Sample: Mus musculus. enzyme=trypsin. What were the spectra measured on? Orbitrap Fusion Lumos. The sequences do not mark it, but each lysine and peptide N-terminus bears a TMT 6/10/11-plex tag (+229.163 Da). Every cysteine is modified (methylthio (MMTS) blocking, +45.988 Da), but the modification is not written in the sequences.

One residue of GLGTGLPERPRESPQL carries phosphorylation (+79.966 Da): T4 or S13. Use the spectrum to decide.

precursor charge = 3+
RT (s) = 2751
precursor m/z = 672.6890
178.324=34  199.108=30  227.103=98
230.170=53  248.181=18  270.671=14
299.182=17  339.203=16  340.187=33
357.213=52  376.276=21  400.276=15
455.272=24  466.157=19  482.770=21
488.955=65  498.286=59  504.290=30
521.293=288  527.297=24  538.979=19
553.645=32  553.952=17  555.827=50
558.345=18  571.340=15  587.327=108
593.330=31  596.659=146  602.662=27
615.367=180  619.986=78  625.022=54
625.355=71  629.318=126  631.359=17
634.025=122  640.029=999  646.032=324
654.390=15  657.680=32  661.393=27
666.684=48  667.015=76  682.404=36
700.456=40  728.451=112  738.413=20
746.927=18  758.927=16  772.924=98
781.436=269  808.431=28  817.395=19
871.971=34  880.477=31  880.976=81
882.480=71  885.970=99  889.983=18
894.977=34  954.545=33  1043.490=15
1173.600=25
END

The signal assigned to b9++ at 555.827, b5 at 615.367 and b6 at 728.451 is compatible with S13 and not with T4. The site is S13, that is, GLGTGLPERPRES(+79.97)PQL.

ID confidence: confident
Ions assigned: 357.213 (y3) | 400.276 (b2) | 558.345 (b4) | 615.367 (b5) | 728.451 (b6) | 954.545 (b8) | 555.827 (b9++) | 682.404 (b11++) | 746.927 (b12++) | 339.203 (y3-H2O) | 340.187 (y3-NH3) | 808.431 (y7-H3PO4) | 482.770 (y8-H3PO4++) | 738.413 (b12-NH3++) | 781.436 (b13-H3PO4++) | 700.456 (a6) | 640.029 (prec-H3PO4+++) | 666.684 (prec-H2O+++) | 667.015 (prec-NH3+++) | 199.108 (int PE-CO) | 227.103 (int PE) | 230.170 (cleaved tag)